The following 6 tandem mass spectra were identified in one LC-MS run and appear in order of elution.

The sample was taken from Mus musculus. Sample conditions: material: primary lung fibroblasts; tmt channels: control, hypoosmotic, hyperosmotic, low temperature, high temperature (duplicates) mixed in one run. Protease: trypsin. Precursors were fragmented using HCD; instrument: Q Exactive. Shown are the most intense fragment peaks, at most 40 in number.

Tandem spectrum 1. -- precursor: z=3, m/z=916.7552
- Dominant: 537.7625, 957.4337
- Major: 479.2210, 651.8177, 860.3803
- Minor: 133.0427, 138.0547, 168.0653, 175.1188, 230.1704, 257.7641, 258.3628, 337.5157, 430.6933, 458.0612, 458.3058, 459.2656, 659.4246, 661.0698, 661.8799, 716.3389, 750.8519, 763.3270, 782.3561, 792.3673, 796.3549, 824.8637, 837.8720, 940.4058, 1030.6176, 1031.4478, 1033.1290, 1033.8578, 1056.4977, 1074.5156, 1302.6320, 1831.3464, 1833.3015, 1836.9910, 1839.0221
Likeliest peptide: [TMT6plex]-RGEQC[Carbamidomethyl]VDIDEC[Carbamidomethyl]TVPPYC[Carbamidomethyl]HQR
Match confidence: fairly high
Precursor error: +0.8 ppm; Explained intensity: 67%; Protein: EGF-containing fibulin-like extracellular matrix protein 1 (Efemp1, Q8BPB5)
Fragment ions: 957.43 is y7, 537.76 is b7²⁺, 479.22 is y7²⁺, 651.82 is b9²⁺, 860.38 is y6, 1074.52 is b7, 940.41 is y7-NH3, 430.69 is y6²⁺, 716.34 is b10²⁺, 837.87 is y13²⁺, 1302.63 is b9, 796.35 is b11²⁺, 230.17 is tag ion, 175.12 is y1, 133.04 is C(cam) immonium, 1056.50 is y8, 763.33 is y5

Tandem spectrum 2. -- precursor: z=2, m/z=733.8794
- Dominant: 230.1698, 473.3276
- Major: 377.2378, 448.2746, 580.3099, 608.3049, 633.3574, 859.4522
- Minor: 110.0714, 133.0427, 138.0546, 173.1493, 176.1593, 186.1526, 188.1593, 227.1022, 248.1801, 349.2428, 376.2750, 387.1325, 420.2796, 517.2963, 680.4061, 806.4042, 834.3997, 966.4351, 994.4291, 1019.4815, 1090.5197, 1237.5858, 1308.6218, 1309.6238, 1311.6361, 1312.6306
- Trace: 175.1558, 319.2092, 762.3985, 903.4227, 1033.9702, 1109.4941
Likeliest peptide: [TMT6plex]-FAC[Carbamidomethyl]PEC[Carbamidomethyl]PK[TMT6plex]
Match confidence: high
Precursor error: -1.4 ppm; Explained intensity: 78%; Protein: Transcription factor Sp1 (Sp1, O89090)
Fragment ions: 230.17 is tag ion, 473.33 is y2, 859.45 is y5, 377.24 is b1, 608.30 is b3, 448.27 is b2, 580.31 is a3, 633.36 is y3, 349.24 is a1, 376.28 is y1, 834.40 is b5, 966.44 is a6, 994.43 is b6, 1090.52 is y7, 1019.48 is y6, 420.28 is a2, 387.13 is internal C[Carbamidomethyl]PE, 806.40 is a5, 227.10 is internal PE, 133.04 is C(cam) immonium, 762.40 is y4

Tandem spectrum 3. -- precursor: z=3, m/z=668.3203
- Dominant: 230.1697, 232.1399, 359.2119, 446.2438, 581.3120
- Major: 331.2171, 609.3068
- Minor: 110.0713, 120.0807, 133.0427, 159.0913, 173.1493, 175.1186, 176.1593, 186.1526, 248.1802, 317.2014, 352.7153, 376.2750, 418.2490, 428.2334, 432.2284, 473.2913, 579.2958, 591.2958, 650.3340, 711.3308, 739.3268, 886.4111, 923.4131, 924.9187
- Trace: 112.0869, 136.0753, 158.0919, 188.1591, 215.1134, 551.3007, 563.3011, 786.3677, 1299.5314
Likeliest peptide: [TMT6plex]-SDFC[Carbamidomethyl]WC[Carbamidomethyl]VDK[TMT6plex]DGR
Match confidence: high
Precursor error: -2.6 ppm; Explained intensity: 38%
Fragment ions: 230.17 is tag ion, 232.14 is y2, 432.23 is b2, 159.09 is W immonium, 739.33 is b4, 175.12 is y1, 579.30 is b3, 133.04 is C(cam) immonium, 352.72 is y4²⁺, 886.41 is b10²⁺, 120.08 is F immonium, 317.20 is b1, 711.33 is a4, 1299.53 is b8, 112.09 is R-NH3 immonium, 551.30 is a3, 786.37 is y10²⁺, 158.09 is y1-NH3, 215.11 is y2-NH3

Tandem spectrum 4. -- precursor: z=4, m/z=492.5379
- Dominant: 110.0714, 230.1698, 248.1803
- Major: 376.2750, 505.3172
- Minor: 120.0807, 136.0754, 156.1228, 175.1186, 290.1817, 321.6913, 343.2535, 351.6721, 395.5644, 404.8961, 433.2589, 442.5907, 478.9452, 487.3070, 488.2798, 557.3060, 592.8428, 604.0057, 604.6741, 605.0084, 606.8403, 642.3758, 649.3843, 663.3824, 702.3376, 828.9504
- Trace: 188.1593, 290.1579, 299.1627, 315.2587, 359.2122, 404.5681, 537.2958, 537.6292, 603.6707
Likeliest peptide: [TMT6plex]-VTDPQLEVTLHEK[TMT6plex]
Match confidence: fairly high
Precursor error: +4.3 ppm; Explained intensity: 42%; Protein: Platelet-derived growth factor receptor beta (Pdgfrb, P05622)
Fragment ions: 110.07 is H immonium, 230.17 is tag ion, 376.28 is y1, 505.32 is y2, 321.69 is y3²⁺, 663.38 is y9²⁺, 442.59 is y9³⁺, 487.31 is y2-H2O, 488.28 is parent-NH3⁴⁺

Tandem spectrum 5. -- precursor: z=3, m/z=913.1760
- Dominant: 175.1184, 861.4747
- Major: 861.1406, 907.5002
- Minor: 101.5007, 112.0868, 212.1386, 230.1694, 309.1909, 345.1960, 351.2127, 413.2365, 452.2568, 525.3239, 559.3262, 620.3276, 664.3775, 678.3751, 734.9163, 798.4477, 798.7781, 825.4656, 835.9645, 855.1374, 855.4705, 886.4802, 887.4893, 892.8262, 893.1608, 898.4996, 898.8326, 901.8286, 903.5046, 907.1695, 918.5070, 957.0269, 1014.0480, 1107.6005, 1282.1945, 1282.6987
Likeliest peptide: [TMT6plex]-DTLTSRPAQGVITTLENVSPPRR
Match confidence: fairly high
Precursor error: -0.9 ppm; Explained intensity: 64%; Protein: Fibronectin (Fn1, P11276)
Fragment ions: 175.12 is y1, 907.50 is parent-NH3³⁺, 1282.70 is b22²⁺ isotope, 345.20 is b1, 798.78 is y22³⁺ isotope, 230.17 is tag ion, 1282.19 is b22²⁺, 112.09 is R-NH3 immonium, 452.26 is b6²⁺, 1014.05 is b17²⁺, 351.21 is internal PPR, 957.03 is b16²⁺, 678.38 is b11²⁺, 887.49 is b6-NH3 isotope, 907.17 is parent-H2O³⁺, 525.32 is y4, 886.48 is b6-NH3, 798.45 is y22³⁺, 835.96 is b14²⁺, 413.24 is y7²⁺, 903.50 is b6, 734.92 is b12²⁺, 559.33 is b3, 620.33 is b10-NH3²⁺, 825.47 is y7

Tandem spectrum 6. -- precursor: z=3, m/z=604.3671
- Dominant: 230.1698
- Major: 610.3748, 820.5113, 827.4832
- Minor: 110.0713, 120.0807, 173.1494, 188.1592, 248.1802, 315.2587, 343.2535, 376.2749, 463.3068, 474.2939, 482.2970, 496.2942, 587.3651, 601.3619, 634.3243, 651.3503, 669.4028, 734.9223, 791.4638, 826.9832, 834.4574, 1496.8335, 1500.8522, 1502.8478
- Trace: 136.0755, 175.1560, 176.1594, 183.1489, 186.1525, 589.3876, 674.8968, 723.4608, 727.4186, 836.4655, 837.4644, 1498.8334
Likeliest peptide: [TMT6plex]-LMC[Carbamidomethyl]K[TMT6plex]PIFSK[TMT6plex]
Match confidence: high
Precursor error: -1.3 ppm; Explained intensity: 61%
Fragment ions: 230.17 is tag ion, 820.51 is y5, 610.37 is y3, 343.25 is b1, 376.27 is y1, 496.29 is b4²⁺, 463.31 is y2, 120.08 is F immonium, 315.26 is a1, 734.92 is y8²⁺, 474.29 is b2, 601.36 is b6²⁺, 634.32 is b3, 669.40 is y7²⁺, 674.90 is b7²⁺, 723.46 is y4, 589.39 is y6²⁺